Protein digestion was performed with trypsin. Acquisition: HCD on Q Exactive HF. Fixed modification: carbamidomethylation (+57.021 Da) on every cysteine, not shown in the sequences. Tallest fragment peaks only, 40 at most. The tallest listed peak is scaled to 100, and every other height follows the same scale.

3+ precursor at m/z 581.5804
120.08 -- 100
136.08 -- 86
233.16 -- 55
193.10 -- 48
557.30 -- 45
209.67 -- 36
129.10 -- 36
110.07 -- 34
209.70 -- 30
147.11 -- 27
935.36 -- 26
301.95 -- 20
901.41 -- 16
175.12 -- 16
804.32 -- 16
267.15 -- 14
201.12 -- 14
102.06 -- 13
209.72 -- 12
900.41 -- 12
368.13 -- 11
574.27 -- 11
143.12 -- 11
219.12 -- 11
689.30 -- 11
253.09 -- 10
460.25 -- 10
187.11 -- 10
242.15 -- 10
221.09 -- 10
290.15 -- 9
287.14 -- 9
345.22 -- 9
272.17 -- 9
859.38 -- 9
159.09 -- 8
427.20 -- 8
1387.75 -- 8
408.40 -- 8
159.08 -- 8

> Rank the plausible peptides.
GYM[Oxidation]VGNGLMDDFHDR, probability 99%

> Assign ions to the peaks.
110.07 [immonium H] | 120.08 [immonium F] | 136.08 [immonium Y] | 175.12 [y1] | 193.10 [a2] | 221.09 [b2] | 253.09 [int HD] | 290.15 [y2] | 368.13 [b3] | 427.20 [y3] | 574.27 [y4] | 689.30 [y5] | 804.32 [y6] | 935.36 [y7]

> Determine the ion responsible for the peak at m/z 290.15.
m/z 290.15 is due to y2, that is, the last 2 residues (DR), charge 1+.

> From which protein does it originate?
Serine carboxypeptidase-like 29 (SCPL29, Q949Q7), residues 215 to 229; the same sequence is also encoded elsewhere (other genes: 2).